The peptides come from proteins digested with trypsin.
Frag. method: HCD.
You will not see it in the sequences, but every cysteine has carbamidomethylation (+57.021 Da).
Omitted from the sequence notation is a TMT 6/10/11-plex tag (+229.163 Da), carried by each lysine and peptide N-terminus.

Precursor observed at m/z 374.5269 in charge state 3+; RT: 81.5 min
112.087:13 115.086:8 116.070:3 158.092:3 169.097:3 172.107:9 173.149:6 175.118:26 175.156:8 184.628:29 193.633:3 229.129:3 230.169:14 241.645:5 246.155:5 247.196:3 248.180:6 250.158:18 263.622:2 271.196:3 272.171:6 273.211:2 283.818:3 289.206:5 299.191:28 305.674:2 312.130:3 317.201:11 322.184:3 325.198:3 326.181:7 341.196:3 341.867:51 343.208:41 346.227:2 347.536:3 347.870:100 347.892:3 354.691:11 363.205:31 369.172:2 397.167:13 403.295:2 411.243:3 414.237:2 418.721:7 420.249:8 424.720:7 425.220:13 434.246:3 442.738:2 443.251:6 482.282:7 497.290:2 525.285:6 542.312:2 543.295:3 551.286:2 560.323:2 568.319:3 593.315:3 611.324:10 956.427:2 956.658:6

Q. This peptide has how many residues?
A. Number of residues: 7.

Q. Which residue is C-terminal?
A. Arginine, i.e. R.

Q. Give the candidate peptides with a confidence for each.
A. S(ph)PERPAR (firm, 99%)

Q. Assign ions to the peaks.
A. 112.09 imm. R-NH3 | 158.09 y1-NH3 | 169.10 int PA | 172.11 y3^2 | 175.12 y1 | 229.13 y2-NH3 | 230.17 tag ion | 241.65 y4-NH3^2 | 246.16 y2 | 250.16 y4^2 | 305.67 y5-H2O^2 | 325.20 y3-H2O | 326.18 y3-NH3 | 341.20 b4-H3PO4^2 | 341.87 p-H3PO4^3 | 343.21 y3 | 354.69 y6-NH3^2 | 363.21 y6^2 | 369.17 a1 | 397.17 b1 | 482.28 y4-NH3 | 525.29 b3-H3PO4 | 611.32 y5-NH3

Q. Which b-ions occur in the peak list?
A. b1.

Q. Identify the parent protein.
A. SAM domain-containing protein (CHLRE_02g111850v5, A0A2K3E336), residues 660 to 666.

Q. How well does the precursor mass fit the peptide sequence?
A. Since the calculated m/z is 374.5270, the error works out to -0.4 ppm.

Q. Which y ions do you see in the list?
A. y1, y2, y3, y4 and y6.